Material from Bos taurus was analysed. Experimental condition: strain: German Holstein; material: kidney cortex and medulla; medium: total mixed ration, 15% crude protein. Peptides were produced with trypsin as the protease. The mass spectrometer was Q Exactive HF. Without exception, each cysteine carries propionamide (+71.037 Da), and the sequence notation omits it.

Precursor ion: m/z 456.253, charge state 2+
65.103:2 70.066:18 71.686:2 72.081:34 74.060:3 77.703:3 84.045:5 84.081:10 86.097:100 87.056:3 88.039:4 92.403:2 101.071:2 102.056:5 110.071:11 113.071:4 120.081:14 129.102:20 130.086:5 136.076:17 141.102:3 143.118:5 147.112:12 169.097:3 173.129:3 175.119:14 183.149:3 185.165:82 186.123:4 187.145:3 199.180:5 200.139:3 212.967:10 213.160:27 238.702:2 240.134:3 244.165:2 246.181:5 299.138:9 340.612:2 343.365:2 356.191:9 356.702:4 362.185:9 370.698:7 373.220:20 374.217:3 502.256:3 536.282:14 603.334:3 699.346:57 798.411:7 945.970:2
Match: IVYYPTR
Reliability: almost certain
Modifications: none
Bond coverage: 5 of 6
Species: Bos taurus
Ion assignments:
175.119: y1
373.220: y3
536.282: y4
699.346: y5
798.411: y6
213.160: b2
356.191: y3-NH3
185.165: a2
70.066: imm. P
72.081: imm. V
74.060: imm. T
86.097: imm. L/I
136.076: imm. Y